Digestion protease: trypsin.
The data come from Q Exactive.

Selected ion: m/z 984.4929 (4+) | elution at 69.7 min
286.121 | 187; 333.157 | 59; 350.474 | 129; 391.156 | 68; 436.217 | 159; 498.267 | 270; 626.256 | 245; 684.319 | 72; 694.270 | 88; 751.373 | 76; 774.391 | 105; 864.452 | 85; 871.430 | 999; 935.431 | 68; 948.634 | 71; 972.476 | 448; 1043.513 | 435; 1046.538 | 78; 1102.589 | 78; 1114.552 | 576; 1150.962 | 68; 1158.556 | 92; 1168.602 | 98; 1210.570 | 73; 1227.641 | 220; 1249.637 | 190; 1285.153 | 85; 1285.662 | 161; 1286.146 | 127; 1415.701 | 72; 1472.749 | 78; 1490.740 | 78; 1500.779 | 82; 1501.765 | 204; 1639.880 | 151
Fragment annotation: 498.267 = y4+; 774.391 = y6+ +FE; 871.430 = y7+ +P; 436.217 = y7++; 972.476 = y8+ +T; 1043.513 = y9+ +A; 1114.552 = y10+ +A; 1227.641 = y11+ +L; 1639.880 = y15+; 1102.589 = y20++; 1249.637 = y22++ +YM; 1285.153 = y23++ +A; 1415.701 = y25++ +NF; 1500.779 = y27++ +GL; 694.270 = b7+; 935.431 = b9+ +QL; 286.121 = b3-H2O+; 333.157 = int. NFA; 626.256 = int. PFEHD; 1285.662 = y23++ M+1
Match: ATMSSDTQLGLNFAYMLTNHVGIELLAATPFEHDVK
P(correct): 90%
Other candidates: -
Modifications: none
Calculated monoisotopic mass: 3933.9281 Da
Precursor error: +3.7 ppm
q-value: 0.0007